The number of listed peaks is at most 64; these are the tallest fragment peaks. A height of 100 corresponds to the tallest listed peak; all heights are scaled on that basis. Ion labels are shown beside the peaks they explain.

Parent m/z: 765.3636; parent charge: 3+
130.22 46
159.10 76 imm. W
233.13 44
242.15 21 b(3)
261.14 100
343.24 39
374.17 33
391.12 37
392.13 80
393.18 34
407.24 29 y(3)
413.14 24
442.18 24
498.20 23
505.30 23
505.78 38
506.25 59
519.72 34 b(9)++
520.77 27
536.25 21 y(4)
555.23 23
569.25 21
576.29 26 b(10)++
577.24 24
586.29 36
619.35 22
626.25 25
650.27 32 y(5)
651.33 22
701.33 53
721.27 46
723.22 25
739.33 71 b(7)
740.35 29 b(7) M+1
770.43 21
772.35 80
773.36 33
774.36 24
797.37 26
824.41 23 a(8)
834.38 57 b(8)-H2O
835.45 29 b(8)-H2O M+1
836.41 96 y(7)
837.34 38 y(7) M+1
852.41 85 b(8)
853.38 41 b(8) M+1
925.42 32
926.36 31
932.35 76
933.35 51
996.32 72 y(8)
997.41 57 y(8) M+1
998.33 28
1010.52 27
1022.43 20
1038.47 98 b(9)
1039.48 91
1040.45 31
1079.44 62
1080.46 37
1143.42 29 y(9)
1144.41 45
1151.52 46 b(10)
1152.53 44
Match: LGAIC[Carbamidomethyl]HSLWLFC[Carbamidomethyl]ADNEM[Oxidation]LK (prob. 99%)
Chemical formula: C101H156N26O29S3 | Calculated monoisotopic mass: 2293.0694 Da | Mass error: -0.2 ppm | Bonds covered: 10 of 18 | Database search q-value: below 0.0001 | From protein: ThiJ/PfpI (Tery_5019, Q10UZ3) | Protein positions: 122-140 | Protein's organism: Trichodesmium erythraeum | Observed mass: 2293.069 Da

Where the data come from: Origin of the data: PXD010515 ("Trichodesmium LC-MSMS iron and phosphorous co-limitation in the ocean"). The sample was obtained from Trichodesmium erythraeum IMS101. Conditions of this sample: strain: IMS101. Proteins were digested with trypsin. Run on Orbitrap Fusion. Fragments were measured at unit resolution, so match them within 0.5 m/z.